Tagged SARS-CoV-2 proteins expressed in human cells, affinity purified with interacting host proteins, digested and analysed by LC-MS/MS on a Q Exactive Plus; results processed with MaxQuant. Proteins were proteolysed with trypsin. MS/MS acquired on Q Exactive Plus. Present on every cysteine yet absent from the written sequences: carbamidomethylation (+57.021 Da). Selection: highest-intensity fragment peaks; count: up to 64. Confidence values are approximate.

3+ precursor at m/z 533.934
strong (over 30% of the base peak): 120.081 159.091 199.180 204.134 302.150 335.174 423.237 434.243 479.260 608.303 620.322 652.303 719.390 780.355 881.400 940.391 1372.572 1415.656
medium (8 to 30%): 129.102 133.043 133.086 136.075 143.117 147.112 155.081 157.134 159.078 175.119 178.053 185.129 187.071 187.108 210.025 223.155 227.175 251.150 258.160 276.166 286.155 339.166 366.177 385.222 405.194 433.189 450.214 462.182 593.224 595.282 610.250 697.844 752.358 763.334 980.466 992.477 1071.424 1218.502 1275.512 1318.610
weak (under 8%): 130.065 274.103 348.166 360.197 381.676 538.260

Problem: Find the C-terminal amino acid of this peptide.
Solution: Lysine, i.e. K.

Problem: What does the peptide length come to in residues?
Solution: It contains 14 residues.

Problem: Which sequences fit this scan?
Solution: HLDLESGEVWVMGK [almost certain]

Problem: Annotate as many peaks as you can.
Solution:
  147.112 y1
  204.134 y2
  335.174 y3
  434.243 y4
  620.322 y5
  719.390 y6
  360.197 y6++
  992.477 y9
  251.150 b2
  366.177 b3
  479.260 b4
  608.303 b5
  752.358 b7
  881.400 b8
  980.466 b9
  129.102 y1-H2O
  187.108 y2-NH3
  302.150 y5-NH3++
  339.166 b6-H2O++
  223.155 a2
  159.078 internal GE-CO
  187.071 internal GE
  258.160 internal VW-CO
  274.103 internal ESG
  286.155 internal VW
  385.222 internal VWV
  159.091 imm. W

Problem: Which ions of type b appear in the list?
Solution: b2, b3, b4, b5, b7, b8 and b9.

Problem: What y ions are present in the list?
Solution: y1, y2, y3, y4, y5, y6 and y9.

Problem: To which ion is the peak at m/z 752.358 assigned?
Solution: Ion: b7. m/z: 752.358. Corresponds to the first 7 residues (HLDLESG), charge 1+.

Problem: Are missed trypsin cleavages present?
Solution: The peptide contains none.